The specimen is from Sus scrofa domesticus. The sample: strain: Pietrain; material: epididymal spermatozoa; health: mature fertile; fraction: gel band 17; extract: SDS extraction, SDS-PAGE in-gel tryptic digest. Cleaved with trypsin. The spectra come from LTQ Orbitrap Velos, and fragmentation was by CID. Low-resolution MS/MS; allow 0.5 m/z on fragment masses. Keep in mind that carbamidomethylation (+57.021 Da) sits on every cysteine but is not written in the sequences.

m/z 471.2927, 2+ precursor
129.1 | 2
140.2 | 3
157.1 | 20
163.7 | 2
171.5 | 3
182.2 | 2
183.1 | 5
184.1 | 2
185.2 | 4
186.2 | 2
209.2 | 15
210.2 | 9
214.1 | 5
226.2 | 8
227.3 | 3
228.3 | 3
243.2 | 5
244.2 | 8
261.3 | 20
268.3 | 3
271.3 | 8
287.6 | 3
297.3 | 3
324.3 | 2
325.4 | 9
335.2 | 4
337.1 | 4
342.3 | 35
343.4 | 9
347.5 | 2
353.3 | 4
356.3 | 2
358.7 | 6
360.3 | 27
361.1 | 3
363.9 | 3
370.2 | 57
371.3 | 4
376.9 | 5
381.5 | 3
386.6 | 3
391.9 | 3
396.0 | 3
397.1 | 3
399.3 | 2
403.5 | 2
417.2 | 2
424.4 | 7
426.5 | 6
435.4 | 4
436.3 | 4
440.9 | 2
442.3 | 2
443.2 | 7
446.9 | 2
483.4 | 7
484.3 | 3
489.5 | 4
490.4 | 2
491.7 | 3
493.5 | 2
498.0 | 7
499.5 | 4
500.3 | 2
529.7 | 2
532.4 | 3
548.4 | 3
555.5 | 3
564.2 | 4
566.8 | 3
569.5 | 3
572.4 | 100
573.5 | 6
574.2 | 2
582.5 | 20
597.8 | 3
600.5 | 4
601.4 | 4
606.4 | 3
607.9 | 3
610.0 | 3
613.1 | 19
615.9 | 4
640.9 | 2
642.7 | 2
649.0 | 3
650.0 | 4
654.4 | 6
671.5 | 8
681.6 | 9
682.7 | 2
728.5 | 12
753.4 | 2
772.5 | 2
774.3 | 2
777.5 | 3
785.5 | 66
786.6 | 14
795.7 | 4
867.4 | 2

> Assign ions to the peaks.
y2 +NK = 261.3, y3 +V = 360.3, y5 +IV = 572.4, y6 +V = 671.5, y7 +G = 728.5, y8 +G = 785.5, b2 +GV = 157.1, b3 +G = 214.1, b5 +GV = 370.2, b6 +I = 483.4, b7 +V = 582.5, b8 +V = 681.6, y2-NH3 = 244.2, y3-H2O = 342.3, y4-NH3 = 442.3, b9-H2O = 777.5, b5 isotope = 371.3, b6 isotope = 484.3, y5 isotope = 573.5, b8 isotope = 682.7, y8 isotope = 786.6

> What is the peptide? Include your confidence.
GVGGVIVVNK (high, 99%)

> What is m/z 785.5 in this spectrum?
The ion y8 gives the peak at m/z 785.5; it corresponds to the last 8 residues (GGVIVVNK), charge 1+.

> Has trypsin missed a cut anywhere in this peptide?
Missed cleavages: none.